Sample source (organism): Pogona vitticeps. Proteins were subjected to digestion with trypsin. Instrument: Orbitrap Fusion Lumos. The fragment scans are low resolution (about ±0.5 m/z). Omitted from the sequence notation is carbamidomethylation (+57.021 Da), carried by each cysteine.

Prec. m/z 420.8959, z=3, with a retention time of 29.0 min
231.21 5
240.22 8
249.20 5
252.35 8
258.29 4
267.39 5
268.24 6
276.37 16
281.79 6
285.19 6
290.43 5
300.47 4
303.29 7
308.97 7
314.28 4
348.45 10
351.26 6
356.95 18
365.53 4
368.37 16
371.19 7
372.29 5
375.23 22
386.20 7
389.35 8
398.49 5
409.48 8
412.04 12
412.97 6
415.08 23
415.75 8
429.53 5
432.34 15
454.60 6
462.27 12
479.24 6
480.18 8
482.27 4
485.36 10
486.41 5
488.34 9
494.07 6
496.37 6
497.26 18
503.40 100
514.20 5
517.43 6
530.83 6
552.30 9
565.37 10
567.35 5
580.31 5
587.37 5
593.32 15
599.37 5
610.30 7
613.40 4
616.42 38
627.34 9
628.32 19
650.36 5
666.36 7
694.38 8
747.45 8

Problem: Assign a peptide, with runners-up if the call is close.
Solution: QKEQMIAERK
Conf.: very strong

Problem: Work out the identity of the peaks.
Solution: y2 +RK = 303.29 | y3 +E = 432.34 | y4 +A = 503.40 | y4²⁺ = 252.35 | y5 +I = 616.42 | y6 +M = 747.45 | b3 +QKE = 386.20 | b4 +Q = 514.20 | y4-H2O = 485.36 | b2-NH3 = 240.22 | b4-NH3 = 497.26 | b5-H2O = 627.34

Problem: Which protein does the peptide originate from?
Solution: NADH dehydrogenase [ubiquinone] 1 beta subcomplex subunit 10 (NDUFB10, A0ABM5F100), residues 156 to 165.